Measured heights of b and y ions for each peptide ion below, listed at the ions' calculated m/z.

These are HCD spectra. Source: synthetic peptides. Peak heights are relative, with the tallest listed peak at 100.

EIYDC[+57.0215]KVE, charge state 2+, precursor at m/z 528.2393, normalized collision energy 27
148.060|30.0 y1
243.134|27.0 b2
247.129|6.0 y2
325.644|1.0 y5++
375.224|17.0 y3
406.197|1.0 b3
407.176|62.0 y6++
463.718|4.0 y7++
521.224|2.0 b4
535.254|46.0 y4
650.281|67.0 y5
813.345|100.0 y6
908.418|5.0 b7
926.429|1.0 y7

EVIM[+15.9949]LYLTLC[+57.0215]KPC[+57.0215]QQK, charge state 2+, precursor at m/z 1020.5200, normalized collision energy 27
147.113|8.0 y1
229.118|19.0 b2
275.171|11.0 y2
342.202|19.0 b3
403.230|4.0 y3
489.238|33.0 b4
563.261|6.0 y4
602.322|33.0 b5
660.313|100.0 y5
719.863|7.0 y11++
765.385|31.0 b6
776.405|11.0 y12++
788.408|28.0 y6
849.922|18.0 y13++
878.469|15.0 b7
906.464|23.0 y14++
947.467|5.0 b15++
948.439|64.0 y7
979.517|31.0 b8
1061.523|46.0 y8
1162.571|79.0 y9
1275.655|63.0 y10
1380.727|3.0 b11
1438.718|58.0 y11
1551.802|21.0 y12
1698.838|6.0 y13
1765.869|3.0 b14

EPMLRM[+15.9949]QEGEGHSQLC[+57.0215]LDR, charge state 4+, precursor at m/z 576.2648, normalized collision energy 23
175.119|4.0 y1
403.230|3.0 y3
516.236|2.0 b8++
543.261|9.0 y9++
559.244|9.0 y14+++
563.261|10.0 y4
607.783|6.0 y10++
611.277|100.0 y15+++
636.294|97.0 y11++
648.972|49.0 y16+++
676.345|4.0 y5
692.652|29.0 y17+++
700.815|21.0 y12++
764.844|8.0 y13++
838.362|4.0 y14++
891.435|5.0 y7

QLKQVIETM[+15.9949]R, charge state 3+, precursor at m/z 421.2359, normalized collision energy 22
175.119|5.0 y1
212.105|2.0 y3++
242.150|2.0 b2
276.626|2.0 y4++
299.190|6.0 b5++
322.154|3.0 y2
333.168|8.0 y5++
355.732|4.0 b6++
370.245|2.0 b3
420.253|2.0 b7++
423.202|31.0 y3
498.303|5.0 b4
510.779|9.0 y8++
552.245|100.0 y4
567.321|3.0 y9++
597.372|30.0 b5
665.329|18.0 y5
710.456|2.0 b6
764.397|1.0 y6

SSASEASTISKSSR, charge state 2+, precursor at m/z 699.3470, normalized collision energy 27
175.071|10.2 b2
175.119|8.0 y1
246.108|11.4 b3
262.151|6.8 y2
333.140|17.0 b4
349.183|23.9 y3
433.241|4.5 y8++
462.183|14.8 b5
468.759|18.2 y9++
477.278|10.2 y4
533.220|12.5 b6
533.280|9.1 y10++
564.310|60.2 y5
576.796|68.2 y11++
612.315|76.1 y12++
620.252|5.7 b7
655.831|21.6 y13++
677.394|35.2 y6
721.300|3.4 b8
778.442|45.5 y7
834.384|2.3 b9
865.474|100.0 y8
921.416|2.3 b10
936.511|95.5 y9
1049.511|2.3 b11
1065.553|36.4 y10
1136.543|3.4 b12
1152.585|33.0 y11
1223.623|9.1 y12

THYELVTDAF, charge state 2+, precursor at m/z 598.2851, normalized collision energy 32
166.086|90.0 y1
237.123|35.0 y2
239.114|37.0 b2
372.190|7.0 b6++
402.177|26.0 b3
422.714|6.0 b7++
531.220|54.0 b4
644.304|100.0 b5
743.372|61.0 b6
959.447|36.0 b8
1030.484|15.0 b9

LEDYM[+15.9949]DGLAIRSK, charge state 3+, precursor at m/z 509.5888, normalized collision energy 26
243.134|21.0 b2
287.687|2.0 y5++
358.161|3.0 b3
372.740|4.0 y7++
390.246|3.0 y3
503.330|5.0 y4
503.771|6.0 y9++
574.367|12.0 y5
585.303|14.0 y10++
642.816|100.0 y11++
687.451|2.0 y6
707.338|53.0 y12++
744.473|6.0 y7
840.308|4.0 b7
859.500|3.0 y8

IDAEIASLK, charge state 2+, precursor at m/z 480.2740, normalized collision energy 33
147.113|11.0 y1
229.118|54.0 b2
260.197|9.0 y2
300.155|8.0 b3
347.229|23.0 y3
418.266|26.0 y4
429.198|10.0 b4
531.350|30.0 y5
660.393|19.0 y6
731.430|80.0 y7
846.457|100.0 y8

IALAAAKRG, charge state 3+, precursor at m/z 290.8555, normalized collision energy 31
185.128|40.0 b2
216.140|2.0 y4++
232.140|3.0 y2
251.658|18.0 y5++
287.177|21.0 y6++
343.719|5.0 y7++
360.235|14.0 y3
431.272|33.0 y4
502.310|53.0 y5
573.347|100.0 y6
686.431|4.0 y7

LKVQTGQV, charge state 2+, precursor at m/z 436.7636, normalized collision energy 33
118.086|100.0 y1
242.186|59.0 b2
246.145|16.0 y2
303.166|6.0 y3
314.195|11.0 b6++
341.255|26.0 b3
404.214|11.0 y4
469.313|12.0 b4
627.382|21.0 b6
755.441|23.0 b7
759.436|18.0 y7

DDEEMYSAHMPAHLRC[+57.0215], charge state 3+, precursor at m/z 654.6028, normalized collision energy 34
179.048|13.0 y1
231.061|42.0 b2
293.150|2.0 y4++
335.150|5.0 y2
360.104|19.0 b3
377.195|4.0 y6++
442.715|5.0 y7++
448.234|7.0 y3
489.146|9.0 b4
511.245|12.0 y8++
546.763|7.0 y9++
585.293|10.0 y4
590.279|16.0 y10++
656.330|7.0 y5
671.811|22.0 y11++
737.331|17.0 y12++
753.382|100.0 y6
801.852|10.0 y13++
866.374|4.0 y14++
884.423|34.0 y7
1021.482|11.0 y8
1092.519|4.0 y9
1179.551|7.0 y10
1342.614|2.0 y11